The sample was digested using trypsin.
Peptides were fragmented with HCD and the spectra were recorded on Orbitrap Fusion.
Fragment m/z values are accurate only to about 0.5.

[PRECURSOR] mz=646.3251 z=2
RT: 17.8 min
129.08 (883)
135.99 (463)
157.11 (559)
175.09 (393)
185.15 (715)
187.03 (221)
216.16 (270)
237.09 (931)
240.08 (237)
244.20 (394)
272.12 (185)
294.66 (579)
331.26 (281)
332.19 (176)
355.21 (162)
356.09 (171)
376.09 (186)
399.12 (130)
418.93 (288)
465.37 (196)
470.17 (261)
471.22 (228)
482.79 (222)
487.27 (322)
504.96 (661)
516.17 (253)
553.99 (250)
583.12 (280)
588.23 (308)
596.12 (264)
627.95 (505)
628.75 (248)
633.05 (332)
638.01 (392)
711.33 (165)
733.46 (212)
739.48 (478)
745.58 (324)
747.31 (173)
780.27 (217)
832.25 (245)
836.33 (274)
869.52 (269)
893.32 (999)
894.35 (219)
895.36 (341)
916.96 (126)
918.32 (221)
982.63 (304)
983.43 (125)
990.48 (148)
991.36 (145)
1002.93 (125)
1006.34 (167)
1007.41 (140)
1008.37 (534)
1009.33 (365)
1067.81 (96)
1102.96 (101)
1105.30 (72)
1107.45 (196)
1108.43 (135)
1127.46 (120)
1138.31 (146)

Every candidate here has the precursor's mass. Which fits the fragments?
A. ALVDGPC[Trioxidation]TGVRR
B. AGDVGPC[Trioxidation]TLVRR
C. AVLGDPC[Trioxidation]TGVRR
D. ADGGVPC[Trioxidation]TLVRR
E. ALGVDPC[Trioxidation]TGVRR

Chosen: A (ALVDGPC[Trioxidation]TGVRR). Matched b and y fragment ions: 14 for A, 4 for B, 9 for C, 6 for D and 10 for E.

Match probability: 0.85
Peaks accounted for:
893.32 → y8
185.15 → b2
504.96 → y9^2
157.11 → a2
1008.37 → y9
739.48 → y6
175.09 → y1
1009.33 → y9 M+1
487.27 → y4
588.23 → y5
418.93 → y7^2
331.26 → y2
836.33 → y7
470.17 → y4-NH3
894.35 → y8 M+1
1107.45 → y10
990.48 → y9-H2O
1108.43 → y10 M+1
399.12 → b4